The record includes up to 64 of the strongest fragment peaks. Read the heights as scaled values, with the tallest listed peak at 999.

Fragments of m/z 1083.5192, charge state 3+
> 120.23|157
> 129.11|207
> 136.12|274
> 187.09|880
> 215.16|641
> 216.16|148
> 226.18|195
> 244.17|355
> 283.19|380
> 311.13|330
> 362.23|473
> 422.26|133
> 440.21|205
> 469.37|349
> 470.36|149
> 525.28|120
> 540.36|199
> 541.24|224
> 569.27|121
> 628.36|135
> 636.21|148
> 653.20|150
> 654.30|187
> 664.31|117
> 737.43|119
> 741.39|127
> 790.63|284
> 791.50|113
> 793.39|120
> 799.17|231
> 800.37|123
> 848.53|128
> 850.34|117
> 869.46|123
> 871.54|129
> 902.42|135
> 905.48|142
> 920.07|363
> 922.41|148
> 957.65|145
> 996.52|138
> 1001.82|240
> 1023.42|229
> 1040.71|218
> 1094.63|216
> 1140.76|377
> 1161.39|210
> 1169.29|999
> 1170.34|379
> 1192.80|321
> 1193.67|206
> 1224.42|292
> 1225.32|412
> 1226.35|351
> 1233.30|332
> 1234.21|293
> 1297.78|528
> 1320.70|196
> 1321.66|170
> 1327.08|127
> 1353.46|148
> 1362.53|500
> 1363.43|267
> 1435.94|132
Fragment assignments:
120.23  imm F
129.11  y1-18
136.12  imm Y
187.09  a2
215.16  b2
226.18  y2-18
244.17  y2
362.23  b3
469.37  y4
470.36  y4 13C
525.28  b4
540.36  y5
654.30  b5
790.63  y7
791.50  y7 13C
799.17  y14^2+
905.48  y8
920.07  y16^2+
1001.82  y17^2+
1140.76  y19^2+
1169.29  y20^2+
1192.80  y11
1193.67  y11 13C
1233.30  y21^2+
1297.78  y22^2+
1320.70  y12
1321.66  y12 13C
1362.53  y23^2+
First choice: TIFYEEQGDYYNQYIQACLDHLAPKPK picked at isotope +1 [0.90]
Bonds covered: 17 of 26; Source protein: IQ motif containing GTPase activating protein 3 (Iqgap3, F8VQ29); Position in protein: 1499-1525; Organism: Mus musculus; Measured neutral mass: 3247.536 Da (M+1 peak); Order taken from the database: T1-I2, D9-Y10, N12-Q13, Y14-I15, A17-L19, H21-L22, P24-K25, P26-K27

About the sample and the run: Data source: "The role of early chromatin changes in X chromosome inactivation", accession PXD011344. Organism(s): Mus musculus. Experimental condition: strain: TX1072 female embryonic stem cell line or derived clone; material: embryonic stem cell nuclear extract; extract: anti-FLAG immunoprecipitation, on-bead digest. enzyme=trypsin. Peptides were fragmented with HCD and the spectra were recorded on Orbitrap Fusion. The fragment scans are low resolution (about ±0.5 m/z).